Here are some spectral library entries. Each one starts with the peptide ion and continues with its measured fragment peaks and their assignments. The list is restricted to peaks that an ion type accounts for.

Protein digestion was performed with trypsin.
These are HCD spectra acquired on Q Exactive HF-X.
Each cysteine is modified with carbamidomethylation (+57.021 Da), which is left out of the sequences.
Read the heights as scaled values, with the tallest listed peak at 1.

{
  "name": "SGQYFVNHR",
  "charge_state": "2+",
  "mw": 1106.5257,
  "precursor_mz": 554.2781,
  "mz_array": [672.367, 835.432, 101.073, 525.296, 273.123, 426.227, 175.121, 145.063, 473.739, 312.182, 186.090, 136.078, 117.068, 436.189, 120.083, 418.224, 545.763, 510.763, 818.406, 409.200, 946.464, 245.128, 655.343, 283.148, 311.143, 336.687, 963.493, 508.271],
  "intensity_array": [1.00, 0.91, 0.67, 0.62, 0.51, 0.42, 0.36, 0.31, 0.24, 0.17, 0.16, 0.12, 0.12, 0.12, 0.11, 0.10, 0.09, 0.08, 0.08, 0.08, 0.08, 0.07, 0.07, 0.06, 0.05, 0.05, 0.05, 0.05],
  "assignment": ["y5", "y6", "imm Q", "y4", "b3", "y3", "y1", "b2", "y7-NH3^2", "y2", "int(GQ)", "imm Y", "a2", "b4", "imm F", "y6^2", "precursor-NH3^2", "y8^2", "y6-NH3", "y3-NH3", "y7-NH3", "a3", "y5-NH3", "int(YF-CO)", "int(YF)", "y5^2", "y7", "y4-NH3"]
}
Confidence: very strong

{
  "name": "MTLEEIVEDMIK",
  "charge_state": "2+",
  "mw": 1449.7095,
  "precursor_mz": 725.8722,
  "mz_array": [1105.558, 976.516, 734.385, 215.088, 233.099, 205.103, 847.472, 328.173, 1218.644, 243.137, 635.315, 215.142, 104.055, 372.181, 506.270, 187.147, 147.115, 391.243, 1319.693, 346.184, 260.200, 604.274, 475.225, 1087.548, 344.187, 958.505, 259.095, 457.215, 586.258, 130.088, 354.170],
  "intensity_array": [1.00, 0.97, 0.95, 0.92, 0.81, 0.77, 0.74, 0.70, 0.68, 0.51, 0.50, 0.48, 0.42, 0.37, 0.34, 0.31, 0.24, 0.21, 0.20, 0.17, 0.16, 0.16, 0.15, 0.15, 0.13, 0.13, 0.12, 0.11, 0.11, 0.08, 0.07],
  "assignment": ["y9", "y8", "y6", "b2-H2O", "b2", "a2", "y7", "b3-H2O", "y10", "int(LE)", "y5", "int(TL)", "imm M", "int(LEE)", "y4", "int(TL-CO)", "y1", "y3", "y11", "b3", "y2", "b5", "b4", "y9-H2O", "int(TLE)", "y8-H2O", "int(EE)", "b4-H2O", "b5-H2O", "y1-NH3", "int(LEE-H2O)"]
}
Confidence: very strong

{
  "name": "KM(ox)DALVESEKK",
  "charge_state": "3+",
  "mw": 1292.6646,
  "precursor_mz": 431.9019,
  "mz_array": [129.104, 575.294, 102.057, 620.335, 462.212, 491.289, 147.115, 602.322, 275.212, 719.401, 511.298, 674.364, 301.665, 130.088],
  "intensity_array": [1.00, 0.55, 0.40, 0.38, 0.38, 0.28, 0.22, 0.18, 0.16, 0.14, 0.12, 0.10, 0.10, 0.08],
  "assignment": ["y1-H2O", "b5", "imm E", "y5", "b4", "y4", "y1", "y5-H2O", "y2", "y6", "b5-CH4SO", "b6", "y5-H2O^2", "y1-NH3"]
}
Confidence: very strong

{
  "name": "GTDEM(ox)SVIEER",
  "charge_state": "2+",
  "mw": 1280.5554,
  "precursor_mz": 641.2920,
  "mz_array": [546.296, 732.399, 433.209, 879.433, 175.121, 304.166, 256.096, 645.364, 632.288],
  "intensity_array": [1.00, 1.00, 0.61, 0.39, 0.38, 0.36, 0.35, 0.34, 0.32],
  "assignment": ["y4", "y6", "y3", "y7", "y1", "y2", "b3-H2O", "y5", "precursor-H2O^2"]
}
Confidence: very strong

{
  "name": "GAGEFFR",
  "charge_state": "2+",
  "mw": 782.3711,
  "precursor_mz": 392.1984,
  "mz_array": [655.328, 101.073, 469.262, 129.068, 120.083, 175.121, 322.192, 187.074, 598.307, 383.193, 159.079, 186.090, 305.165, 637.318, 452.235, 334.144, 102.057, 158.094, 638.307],
  "intensity_array": [1.00, 0.66, 0.55, 0.44, 0.26, 0.25, 0.17, 0.15, 0.14, 0.11, 0.11, 0.10, 0.08, 0.05, 0.05, 0.05, 0.05, 0.05, 0.04],
  "assignment": ["y5", "a2", "y3", "b2", "imm F", "y1", "y2", "int(GE)", "y4", "precursor-H2O^2", "int(GE-CO)", "b3", "y2-NH3", "y5-H2O", "y3-NH3", "int(GEF)", "imm E", "a3", "y5-NH3"]
}
Confidence: very strong